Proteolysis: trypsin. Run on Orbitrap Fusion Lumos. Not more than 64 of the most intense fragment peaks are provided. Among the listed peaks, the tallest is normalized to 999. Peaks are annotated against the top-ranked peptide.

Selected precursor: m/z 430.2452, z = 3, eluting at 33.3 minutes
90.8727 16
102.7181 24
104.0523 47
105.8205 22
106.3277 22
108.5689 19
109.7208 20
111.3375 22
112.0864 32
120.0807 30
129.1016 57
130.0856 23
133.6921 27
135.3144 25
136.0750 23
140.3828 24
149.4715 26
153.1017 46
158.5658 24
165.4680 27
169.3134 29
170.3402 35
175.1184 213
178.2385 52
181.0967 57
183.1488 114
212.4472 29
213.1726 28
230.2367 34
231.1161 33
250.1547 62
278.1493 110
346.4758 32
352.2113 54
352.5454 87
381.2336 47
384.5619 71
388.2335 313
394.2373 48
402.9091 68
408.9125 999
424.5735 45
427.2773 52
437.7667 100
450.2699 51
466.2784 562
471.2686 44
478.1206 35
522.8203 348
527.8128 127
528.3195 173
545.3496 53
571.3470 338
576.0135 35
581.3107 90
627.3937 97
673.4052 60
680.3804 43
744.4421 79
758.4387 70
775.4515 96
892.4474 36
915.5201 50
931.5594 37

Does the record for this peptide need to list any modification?
Yes, it bears oxidation on M1.

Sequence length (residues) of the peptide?
11 residues in total.

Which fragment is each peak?
408.9125: p-CH4SO³⁺, 466.2784: y8²⁺, 522.8203: y9²⁺, 571.3470: y10²⁺, 388.2335: y6²⁺, 175.1184: y1, 528.3195: y4-NH3, 437.7667: y7²⁺, 627.3937: y5-NH3, 775.4515: y6, 581.3107: b6-CH4SO, 758.4387: y6-NH3, 181.0967: b2-CH4SO, 545.3496: y4, 427.2773: y3-NH3, 450.2699: b5-CH4SO, 381.2336: y10³⁺, 104.0523: imm(M), 424.5735: p-NH3³⁺, 680.3804: b7-CH4SO, 931.5594: y8, 231.1161: internal VM, 112.0864: imm(R-NH3)

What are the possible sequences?
M(ox)PIGVMVTLRR [0.99]